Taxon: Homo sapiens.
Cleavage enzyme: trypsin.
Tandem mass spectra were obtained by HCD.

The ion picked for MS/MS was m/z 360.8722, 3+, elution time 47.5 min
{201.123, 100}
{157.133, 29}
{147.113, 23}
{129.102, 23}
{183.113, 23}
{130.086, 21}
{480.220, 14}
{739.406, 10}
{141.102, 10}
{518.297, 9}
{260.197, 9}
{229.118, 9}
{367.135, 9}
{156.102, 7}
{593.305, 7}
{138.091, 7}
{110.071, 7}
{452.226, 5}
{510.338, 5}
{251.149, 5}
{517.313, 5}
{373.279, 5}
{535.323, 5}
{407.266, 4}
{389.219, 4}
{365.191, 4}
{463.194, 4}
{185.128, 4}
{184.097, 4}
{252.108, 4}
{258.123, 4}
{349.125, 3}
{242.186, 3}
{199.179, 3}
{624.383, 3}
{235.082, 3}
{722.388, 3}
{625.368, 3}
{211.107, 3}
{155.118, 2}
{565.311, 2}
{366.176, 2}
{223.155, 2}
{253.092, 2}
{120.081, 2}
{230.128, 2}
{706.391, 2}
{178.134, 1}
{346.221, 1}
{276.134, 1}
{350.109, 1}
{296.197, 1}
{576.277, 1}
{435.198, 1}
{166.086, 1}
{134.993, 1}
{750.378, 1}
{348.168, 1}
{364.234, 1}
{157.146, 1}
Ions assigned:
* 147.113 = y1
* 260.197 = y2
* 373.279 = y3
* 510.338 = y4
* 625.368 = y5
* 739.406 = y6
* 229.118 = b2
* 129.102 = y1-H2O
* 130.086 = y1-NH3
* 242.186 = y2-H2O
* 722.388 = y6-NH3
* 211.107 = b2-H2O
* 201.123 = a2
* 223.155 = internal HI-CO
* 251.149 = internal HI
* 253.092 = internal N[+0.9840]H
* 364.234 = internal HIL
* 366.176 = internal N[+0.9840]HI
* 367.135 = internal NN[+0.9840]H
* 480.220 = internal LNN[+0.9840]H
* 110.071 = immonium H
Leading candidate: DLLNN[+0.9840]HILK, probability 55% / DLLN[+0.9840]NHILK, probability 45%
Protein: Transforming growth factor-beta-induced protein ig-h3 (TGFBI, Q15582); Location: 305-313; Organism: Homo sapiens